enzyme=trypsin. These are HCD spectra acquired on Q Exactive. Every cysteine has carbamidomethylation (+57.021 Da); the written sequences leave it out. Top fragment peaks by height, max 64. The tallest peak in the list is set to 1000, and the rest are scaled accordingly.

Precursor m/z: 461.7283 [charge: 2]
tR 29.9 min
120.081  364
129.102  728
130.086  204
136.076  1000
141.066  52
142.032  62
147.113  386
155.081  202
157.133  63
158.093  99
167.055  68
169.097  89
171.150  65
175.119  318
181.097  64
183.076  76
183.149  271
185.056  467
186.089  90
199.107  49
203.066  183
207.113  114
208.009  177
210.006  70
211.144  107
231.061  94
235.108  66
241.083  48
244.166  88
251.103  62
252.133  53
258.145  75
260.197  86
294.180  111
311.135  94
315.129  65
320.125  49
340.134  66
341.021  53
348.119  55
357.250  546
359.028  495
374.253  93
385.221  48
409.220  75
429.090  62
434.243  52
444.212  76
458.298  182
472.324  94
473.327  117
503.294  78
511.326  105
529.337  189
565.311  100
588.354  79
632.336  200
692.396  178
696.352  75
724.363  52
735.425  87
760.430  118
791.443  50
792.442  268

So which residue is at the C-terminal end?
That is lysine (K).

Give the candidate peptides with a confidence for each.
DDYATPIK
ID confidence: 99%
Alternative assignments: none

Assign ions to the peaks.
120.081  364 [?]
129.102  728 [y1-H2O+]
130.086  204 [y1-NH3+]
136.076  1000 [imm Y]
141.066  52 [?]
142.032  62 [?]
147.113  386 [y1+]
155.081  202 [?]
157.133  63 [?]
158.093  99 [?]
167.055  68 [?]
169.097  89 [?]
171.150  65 [?]
175.119  318 [?]
181.097  64 [?]
183.076  76 [?]
183.149  271 [?]
185.056  467 [?]
186.089  90 [?]
199.107  49 [?]
203.066  183 [a2+]
207.113  114 [?]
208.009  177 [?]
210.006  70 [?]
211.144  107 [?]
231.061  94 [b2+]
235.108  66 [?]
241.083  48 [?]
244.166  88 [?]
251.103  62 [?]
252.133  53 [?]
258.145  75 [?]
260.197  86 [y2+]
294.180  111 [?]
311.135  94 [?]
315.129  65 [?]
320.125  49 [?]
340.134  66 [?]
341.021  53 [?]
348.119  55 [?]
357.250  546 [y3+]
359.028  495 [?]
374.253  93 [?]
385.221  48 [?]
409.220  75 [?]
429.090  62 [?]
434.243  52 [?]
444.212  76 [?]
458.298  182 [y4+]
472.324  94 [?]
473.327  117 [?]
503.294  78 [?]
511.326  105 [y5-H2O+]
529.337  189 [y5+]
565.311  100 [?]
588.354  79 [?]
632.336  200 [?]
692.396  178 [y6+]
696.352  75 [?]
724.363  52 [?]
735.425  87 [?]
760.430  118 [?]
791.443  50 [?]
792.442  268 [?]

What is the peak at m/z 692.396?
Ion: y6+. m/z: 692.396. Corresponds to the last 6 residues (YATPIK), charge 1+.

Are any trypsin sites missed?
Missed sites: 0.

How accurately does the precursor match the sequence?
Theoretical m/z = 461.7295, thus error = -2.5 ppm.

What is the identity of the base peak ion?
That's imm Y at m/z 136.076, in other words the immonium ion of tyrosine.